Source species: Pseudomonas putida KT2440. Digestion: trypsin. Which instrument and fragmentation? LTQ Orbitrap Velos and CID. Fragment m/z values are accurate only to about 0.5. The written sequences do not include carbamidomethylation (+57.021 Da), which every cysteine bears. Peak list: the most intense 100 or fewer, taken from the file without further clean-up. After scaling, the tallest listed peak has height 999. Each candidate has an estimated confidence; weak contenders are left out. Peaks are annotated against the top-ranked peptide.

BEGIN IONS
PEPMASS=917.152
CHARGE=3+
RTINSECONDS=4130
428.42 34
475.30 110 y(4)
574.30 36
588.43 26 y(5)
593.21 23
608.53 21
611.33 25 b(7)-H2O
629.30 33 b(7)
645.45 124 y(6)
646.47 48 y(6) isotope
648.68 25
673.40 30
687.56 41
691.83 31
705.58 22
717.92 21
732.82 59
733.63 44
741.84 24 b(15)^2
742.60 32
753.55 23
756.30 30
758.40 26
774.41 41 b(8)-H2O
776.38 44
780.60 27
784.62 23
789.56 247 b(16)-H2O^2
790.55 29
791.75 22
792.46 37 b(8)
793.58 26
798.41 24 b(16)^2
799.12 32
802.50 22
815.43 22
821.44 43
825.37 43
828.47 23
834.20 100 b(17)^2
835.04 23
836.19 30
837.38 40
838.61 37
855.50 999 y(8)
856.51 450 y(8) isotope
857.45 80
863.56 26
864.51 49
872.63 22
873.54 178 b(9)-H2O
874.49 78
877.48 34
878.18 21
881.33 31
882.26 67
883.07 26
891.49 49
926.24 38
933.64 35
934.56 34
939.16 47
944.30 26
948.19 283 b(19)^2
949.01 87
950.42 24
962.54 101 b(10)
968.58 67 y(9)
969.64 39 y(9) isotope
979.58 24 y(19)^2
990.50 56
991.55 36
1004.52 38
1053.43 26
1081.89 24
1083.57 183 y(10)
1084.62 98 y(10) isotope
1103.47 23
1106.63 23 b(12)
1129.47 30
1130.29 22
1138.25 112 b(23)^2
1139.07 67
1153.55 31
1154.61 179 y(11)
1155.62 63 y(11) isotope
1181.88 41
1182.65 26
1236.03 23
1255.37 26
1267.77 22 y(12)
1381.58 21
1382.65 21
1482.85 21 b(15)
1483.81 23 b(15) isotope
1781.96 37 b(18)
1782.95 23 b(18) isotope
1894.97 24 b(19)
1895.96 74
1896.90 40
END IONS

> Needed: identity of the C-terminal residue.
Arginine, symbol R.

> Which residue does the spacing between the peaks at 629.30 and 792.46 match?
It works out to 163.16, which fits tyrosine (Y) (residue mass 163.06).

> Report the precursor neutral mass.
2748.434 Da, which is the difference m/z − 1.00728 multiplied by 3.

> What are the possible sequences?
QLASTGAYVAGSQFTLADIPIGLSVNR (very high, 99%)

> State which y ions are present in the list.
y4, y5, y6, y8, y9, y10, y11, y12 and y19.

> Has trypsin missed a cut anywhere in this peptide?
Missed cleavages: none.

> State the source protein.
Glutathione S-transferase family protein (PP_2536, Q88JW1), residues 145 to 171.